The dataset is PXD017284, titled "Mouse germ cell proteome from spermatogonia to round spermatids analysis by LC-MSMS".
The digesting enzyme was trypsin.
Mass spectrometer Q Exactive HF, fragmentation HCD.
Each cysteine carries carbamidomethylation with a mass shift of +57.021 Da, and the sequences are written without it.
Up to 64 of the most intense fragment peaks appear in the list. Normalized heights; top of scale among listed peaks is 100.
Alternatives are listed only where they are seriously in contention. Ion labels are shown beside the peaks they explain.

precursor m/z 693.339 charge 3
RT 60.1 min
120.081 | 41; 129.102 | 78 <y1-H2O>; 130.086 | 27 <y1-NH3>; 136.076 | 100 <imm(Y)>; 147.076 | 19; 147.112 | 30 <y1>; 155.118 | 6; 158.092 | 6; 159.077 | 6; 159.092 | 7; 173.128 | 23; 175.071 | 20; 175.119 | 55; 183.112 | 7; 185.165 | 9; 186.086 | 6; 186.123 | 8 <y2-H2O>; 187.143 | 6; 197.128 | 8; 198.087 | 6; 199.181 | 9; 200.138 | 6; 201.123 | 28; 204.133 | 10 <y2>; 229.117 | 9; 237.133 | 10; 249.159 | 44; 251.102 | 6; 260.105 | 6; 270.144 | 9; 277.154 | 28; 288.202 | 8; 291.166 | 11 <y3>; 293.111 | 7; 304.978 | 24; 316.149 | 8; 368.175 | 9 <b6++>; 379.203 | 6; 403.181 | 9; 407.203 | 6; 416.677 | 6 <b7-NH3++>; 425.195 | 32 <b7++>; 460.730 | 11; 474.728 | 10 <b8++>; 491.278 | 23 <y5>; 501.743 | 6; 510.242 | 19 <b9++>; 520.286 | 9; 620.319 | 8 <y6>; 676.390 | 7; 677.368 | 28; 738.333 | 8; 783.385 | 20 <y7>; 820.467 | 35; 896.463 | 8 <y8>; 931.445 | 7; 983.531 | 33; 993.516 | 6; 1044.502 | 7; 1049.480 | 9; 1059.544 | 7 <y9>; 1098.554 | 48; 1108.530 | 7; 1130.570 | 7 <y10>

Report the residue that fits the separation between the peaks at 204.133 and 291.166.
With a residue mass of 87.032, serine (S) matches the gap of 87.033.

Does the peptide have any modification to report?
The answer is no.

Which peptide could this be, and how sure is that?
KNEPEHNVAYLYESLSGK
Est. probability: 99%
Other possibilities: n/a

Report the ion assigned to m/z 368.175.
Peak m/z 368.175 -> b6++: the first 6 residues (KNEPEH), charge 2+.

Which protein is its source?
E3 ubiquitin-protein ligase CHFR (Chfr, Q810L3), residues 109 to 126.

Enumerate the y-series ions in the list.
y1, y2, y3, y5, y6, y7, y8, y9 and y10.